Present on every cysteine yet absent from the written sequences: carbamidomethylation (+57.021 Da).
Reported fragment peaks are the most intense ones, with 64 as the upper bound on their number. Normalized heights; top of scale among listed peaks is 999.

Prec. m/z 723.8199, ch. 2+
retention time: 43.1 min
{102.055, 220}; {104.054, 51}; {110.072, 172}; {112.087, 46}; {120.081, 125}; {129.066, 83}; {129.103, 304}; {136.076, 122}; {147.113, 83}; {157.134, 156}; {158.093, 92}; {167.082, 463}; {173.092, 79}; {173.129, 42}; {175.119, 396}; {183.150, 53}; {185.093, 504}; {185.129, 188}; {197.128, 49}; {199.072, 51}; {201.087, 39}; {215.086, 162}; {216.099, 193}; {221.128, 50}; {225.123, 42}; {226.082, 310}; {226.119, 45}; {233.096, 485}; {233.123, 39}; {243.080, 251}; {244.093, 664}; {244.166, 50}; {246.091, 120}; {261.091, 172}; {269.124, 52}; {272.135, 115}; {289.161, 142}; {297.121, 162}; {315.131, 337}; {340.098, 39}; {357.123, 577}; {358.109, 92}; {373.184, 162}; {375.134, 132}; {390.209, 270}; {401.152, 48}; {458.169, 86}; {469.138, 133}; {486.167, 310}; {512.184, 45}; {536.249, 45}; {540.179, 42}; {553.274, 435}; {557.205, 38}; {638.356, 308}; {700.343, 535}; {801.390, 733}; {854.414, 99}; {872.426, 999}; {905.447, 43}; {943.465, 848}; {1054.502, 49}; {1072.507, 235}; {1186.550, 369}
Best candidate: EMNEAATFYTNR [0.99]
Modifications: none
Mass error: +0.5 ppm
Intensity explained: 75%
Bond coverage: 10 of 11
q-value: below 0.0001
Source protein: Adenylyl cyclase-associated protein (CAP2, A0ABI7YY55)
Protein positions: 274-285
Neutral mass: 1445.625 Da
Order not shown by the fragments: E1-M2
Marked peaks: 175.119 [y1+] | 289.161 [y2+] | 390.209 [y3+] | 553.274 [y4+] | 700.343 [y5+] | 801.390 [y6+] | 872.426 [y7+] | 943.465 [y8+] | 1072.507 [y9+] | 1186.550 [y10+] | 261.091 [b2+] | 375.134 [b3+] | 158.093 [y1-NH3+] | 272.135 [y2-NH3+] | 373.184 [y3-NH3+] | 536.249 [y4-NH3+] | 854.414 [y7-H2O+] | 1054.502 [y9-H2O+] | 243.080 [b2-H2O+] | 357.123 [b3-H2O+] | 358.109 [b3-NH3+] | 486.167 [b4-H2O+] | 557.205 [b5-H2O+] | 102.055 [a1+] | 233.096 [a2+] | 173.092 [internal AT] | 201.087 [internal EA] | 216.099 [internal TN] | 226.082 [internal NE-H2O] | 244.093 [internal NE] | 246.091 [internal MN] | 297.121 [internal NEA-H2O] | 315.131 [internal NEA] | 104.054 [M immonium] | 112.087 [R-NH3 immonium] | 120.081 [F immonium] | 136.076 [Y immonium]

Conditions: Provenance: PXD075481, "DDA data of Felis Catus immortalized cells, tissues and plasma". In terms of species, the sample is from Felis catus. Conditions of this sample: material: brain tissue; health: healthy. Protease used: trypsin. Which instrument and fragmentation? Q Exactive HF and HCD.